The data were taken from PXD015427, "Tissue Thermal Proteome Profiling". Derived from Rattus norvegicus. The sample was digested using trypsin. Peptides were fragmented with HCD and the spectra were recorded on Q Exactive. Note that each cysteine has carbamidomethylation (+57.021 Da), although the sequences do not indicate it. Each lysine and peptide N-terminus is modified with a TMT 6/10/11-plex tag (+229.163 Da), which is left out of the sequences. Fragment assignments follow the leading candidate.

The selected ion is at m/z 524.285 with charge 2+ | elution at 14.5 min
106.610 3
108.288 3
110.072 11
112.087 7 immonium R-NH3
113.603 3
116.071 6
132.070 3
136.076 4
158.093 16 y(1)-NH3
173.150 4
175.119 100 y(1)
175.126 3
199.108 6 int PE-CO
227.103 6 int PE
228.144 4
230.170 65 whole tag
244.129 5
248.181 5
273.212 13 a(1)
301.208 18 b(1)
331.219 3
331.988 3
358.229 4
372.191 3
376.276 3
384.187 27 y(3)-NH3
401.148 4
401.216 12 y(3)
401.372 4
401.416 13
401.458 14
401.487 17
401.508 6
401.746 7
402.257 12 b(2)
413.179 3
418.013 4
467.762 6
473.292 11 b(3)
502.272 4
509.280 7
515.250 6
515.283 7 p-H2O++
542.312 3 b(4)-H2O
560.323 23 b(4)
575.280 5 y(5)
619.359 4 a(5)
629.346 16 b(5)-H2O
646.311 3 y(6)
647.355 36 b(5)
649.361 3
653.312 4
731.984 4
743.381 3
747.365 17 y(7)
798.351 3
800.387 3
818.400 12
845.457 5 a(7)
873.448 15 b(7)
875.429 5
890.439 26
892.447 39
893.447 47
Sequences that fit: {"ATASSPER": 0.99}
Modified residues: only the fixed ones | Monoisotopic mass: 1046.5559 Da | Residues whose order the peaks leave open: P6-E7